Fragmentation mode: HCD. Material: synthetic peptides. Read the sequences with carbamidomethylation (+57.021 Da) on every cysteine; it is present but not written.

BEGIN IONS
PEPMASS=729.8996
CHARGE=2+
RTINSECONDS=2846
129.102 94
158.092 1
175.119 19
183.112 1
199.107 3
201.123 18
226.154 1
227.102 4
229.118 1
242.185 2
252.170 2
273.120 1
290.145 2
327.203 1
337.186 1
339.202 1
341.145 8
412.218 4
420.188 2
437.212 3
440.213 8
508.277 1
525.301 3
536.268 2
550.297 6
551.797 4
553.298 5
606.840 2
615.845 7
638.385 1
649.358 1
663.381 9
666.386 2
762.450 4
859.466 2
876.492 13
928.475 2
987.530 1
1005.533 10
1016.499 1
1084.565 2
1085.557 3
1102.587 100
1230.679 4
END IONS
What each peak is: y1 +R = 175.119; y2 +D = 290.145; y3 +F = 437.212; y4 +L = 550.297; y5 +L = 663.381; y6 +V = 762.450; y7 +N = 876.492; y8 +E = 1005.533; y9 +P = 1102.587; y9 2+ = 551.797; y10 +K = 1230.679; y10 2+ = 615.845; b2 +DI = 229.118; y1-NH3 = 158.092; y2-NH3 = 273.120; y3-NH3 = 420.188; y7-NH3 = 859.466; y8-H2O = 987.530; y9-NH3 = 1085.557; y10-H2O 2+ = 606.840; b3-H2O = 339.202; a2 = 201.123; PE-CO internal = 199.107; KP internal = 226.154; PE internal = 227.102; IK internal = 242.185; NVL internal = 327.203; PEN internal = 341.145; PENV internal = 440.213; PENVL internal = 553.298
Peptide matches:
#1 DIKPENVLLFDR | very strong, 99%
Modified residues: none
Elemental formula: C66H107N17O20
Measured neutral mass: 1457.785 Da